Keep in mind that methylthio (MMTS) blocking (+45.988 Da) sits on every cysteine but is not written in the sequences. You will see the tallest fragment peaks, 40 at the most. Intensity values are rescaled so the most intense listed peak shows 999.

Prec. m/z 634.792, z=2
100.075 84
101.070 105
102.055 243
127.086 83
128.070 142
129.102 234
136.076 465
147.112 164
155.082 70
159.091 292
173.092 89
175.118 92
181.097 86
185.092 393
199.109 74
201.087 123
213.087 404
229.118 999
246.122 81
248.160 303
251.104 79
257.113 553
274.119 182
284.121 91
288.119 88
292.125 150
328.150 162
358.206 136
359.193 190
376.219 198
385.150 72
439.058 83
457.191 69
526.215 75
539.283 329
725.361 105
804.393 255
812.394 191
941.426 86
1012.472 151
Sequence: (+26.02)-TEAESWYQTK
P(correct): 0.85
Alternatives: none of these (prob. 0.15)
PTMs: an acetaldehyde adduct on the N-terminus; Calculated mass: 1267.5721 Da; From protein: Keratin, type II cytoskeletal 5 (KRT5, P13647); Location: 355-364; Observed mass: 1267.569 Da
Peak identities:
ion	m/z
a2+	229.118
b2+	257.113
Y immonium	136.076
y4+	539.283
y2+	248.160
W immonium	159.091
E immonium	102.055
y1-H2O+	129.102
y3+	376.219
y6+	812.394
y3-NH3+	359.193
internal SW	274.119
y1+	147.112
b3+	328.150
y8+	1012.472
b1+	128.070
y3-H2O+	358.206
internal EA	201.087
Q immonium	101.070
y5+	725.361
internal EA-CO	173.092
internal AES	288.119
y7+	941.426
a1+	100.075
internal SW-CO	246.122
b5-H2O+	526.215
b4+	457.191

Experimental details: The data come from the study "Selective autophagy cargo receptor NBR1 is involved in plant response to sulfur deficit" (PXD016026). This one is from Arabidopsis thaliana. Conditions of this sample: treatment: sulfur sufficient. The digest was prepared with trypsin. Acquisition: HCD on LTQ Orbitrap Velos.